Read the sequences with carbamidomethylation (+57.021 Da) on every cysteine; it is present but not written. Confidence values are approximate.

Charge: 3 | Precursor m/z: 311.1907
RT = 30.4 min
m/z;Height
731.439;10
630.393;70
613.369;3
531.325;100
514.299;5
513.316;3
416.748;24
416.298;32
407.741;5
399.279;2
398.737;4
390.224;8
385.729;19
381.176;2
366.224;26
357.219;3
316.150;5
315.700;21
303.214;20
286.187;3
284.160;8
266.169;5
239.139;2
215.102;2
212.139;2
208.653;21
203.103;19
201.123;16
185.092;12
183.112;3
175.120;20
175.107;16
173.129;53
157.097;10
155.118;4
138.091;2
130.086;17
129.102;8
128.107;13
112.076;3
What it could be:
1. VTTVDLKR, confident, 99%
Mods: none
Chemical formula: C40H74N12O13
Calculated mass: 930.5498 Da
Precursor mass error: +0.5 ppm
Backbone bonds with an ion: 7 of 7
Precursor neutral mass: 930.550 Da
Labelled peaks:
ion	m/z
y1	175.120
y2	303.214
y3	416.298
y3²⁺	208.653
y4	531.325
y4²⁺	266.169
y5	630.393
y5²⁺	315.700
y6	731.439
y6²⁺	366.224
y7²⁺	416.748
b2	201.123
y2-NH3	286.187
y4-H2O	513.316
y4-NH3	514.299
y5-NH3	613.369
y6-H2O²⁺	357.219
y7-H2O²⁺	407.741
b2-H2O	183.112
b3-H2O	284.160
a2	173.129
TT-CO internal	175.107
TT-H2O internal	185.092
TT internal	203.103
VD internal	215.102
TVD internal	316.150

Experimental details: The specimen is from Homo sapiens. Ions fragmented via HCD.